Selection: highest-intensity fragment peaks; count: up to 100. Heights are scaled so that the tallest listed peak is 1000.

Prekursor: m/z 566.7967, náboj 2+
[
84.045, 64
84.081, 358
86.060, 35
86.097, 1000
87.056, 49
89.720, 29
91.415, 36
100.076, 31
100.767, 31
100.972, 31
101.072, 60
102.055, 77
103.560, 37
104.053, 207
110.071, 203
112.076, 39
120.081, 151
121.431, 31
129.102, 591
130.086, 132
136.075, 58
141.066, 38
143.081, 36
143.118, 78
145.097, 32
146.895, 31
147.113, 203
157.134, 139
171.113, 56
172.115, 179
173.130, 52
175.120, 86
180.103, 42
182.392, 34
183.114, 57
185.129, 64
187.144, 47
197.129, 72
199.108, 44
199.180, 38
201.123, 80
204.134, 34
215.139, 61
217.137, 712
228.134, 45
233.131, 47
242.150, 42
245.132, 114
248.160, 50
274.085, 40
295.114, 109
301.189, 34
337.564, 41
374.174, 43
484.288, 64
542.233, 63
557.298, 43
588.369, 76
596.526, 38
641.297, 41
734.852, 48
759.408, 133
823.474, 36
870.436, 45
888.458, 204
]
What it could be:
  MIEFQHVTK - confident
Calculated mass: 1131.5747 Da | Precursor mass error: +3.7 ppm | Intensity explained: 68% | Backbone bonds with an ion: 5 of 8 | From protein: Quaternary amine transport ATP-binding protein (proV, B0MJK1) | Position in protein: 1-9
Matched peaks: 84.05 is imm(E-H2O), 84.08 is imm(K-NH3), 86.10 is imm(L/I), 101.07 is imm(Q), 102.06 is imm(E), 104.05 is imm(M), 110.07 is imm(H), 120.08 is imm(F), 129.10 is y1-H2O, 130.09 is y1-NH3, 147.11 is y1, 173.13 is int. VT-CO, 183.11 is int. VT-H2O, 201.12 is int. VT, 217.14 is a2, 245.13 is b2, 248.16 is y2, 374.17 is b3, 484.29 is y4, 542.23 is int. EFQH, 759.41 is y6, 888.46 is y7

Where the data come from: The study covers Anaerostipes caccae and Pseudoramibacter alactolyticus. Recorded for this sample: material: cells; time: mid-exponential phase. Protease for the digest: trypsin. The instrument was Q Exactive, and the fragmentation method was HCD.